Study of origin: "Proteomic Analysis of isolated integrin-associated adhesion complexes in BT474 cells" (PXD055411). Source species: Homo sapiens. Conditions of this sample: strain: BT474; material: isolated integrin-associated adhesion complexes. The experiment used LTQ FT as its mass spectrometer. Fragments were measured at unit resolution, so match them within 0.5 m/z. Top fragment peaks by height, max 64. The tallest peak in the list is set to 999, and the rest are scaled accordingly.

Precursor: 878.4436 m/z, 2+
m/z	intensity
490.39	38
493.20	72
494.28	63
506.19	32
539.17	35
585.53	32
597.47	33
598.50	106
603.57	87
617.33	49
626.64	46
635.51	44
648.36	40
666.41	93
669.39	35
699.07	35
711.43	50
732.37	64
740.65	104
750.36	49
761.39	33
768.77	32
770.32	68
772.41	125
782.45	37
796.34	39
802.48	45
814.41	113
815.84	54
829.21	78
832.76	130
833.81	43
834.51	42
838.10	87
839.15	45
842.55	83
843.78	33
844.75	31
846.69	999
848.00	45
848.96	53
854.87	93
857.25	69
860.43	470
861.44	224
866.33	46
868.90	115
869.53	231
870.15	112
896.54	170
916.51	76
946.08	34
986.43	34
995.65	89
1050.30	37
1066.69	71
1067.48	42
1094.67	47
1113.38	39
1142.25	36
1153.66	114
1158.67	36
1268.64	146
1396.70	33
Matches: {"LVM(+15.99)KDSAVNAIC(+57.02)YGAK": "99%"}
PTMs: oxidation on M3 and carbamidomethylation on C12; Formula: C75H126N20O24S2; Precursor mass error: +1.8 ppm; Matched intensity: 38%; Bond coverage: 10 of 15; From protein: H/ACA ribonucleoprotein complex subunit DKC1 (DKC1, O60832); Residues: 299-314; Stretches of unproven order: L1-V2, C12-K16
Annotation: 598.50 [y5], 711.43 [y6], 782.45 [y7], 896.54 [y8], 995.65 [y9], 1066.69 [y10], 1153.66 [y11], 1268.64 [y12], 1396.70 [y13], 699.07 [y13 2+], 772.41 [y14 2+], 603.57 [b5], 761.39 [b7], 860.43 [b8], 1158.67 [b11], 585.53 [b5-H2O], 842.55 [b8-H2O], 869.53 [parent-H2O 2+], 861.44 [b8 isotope]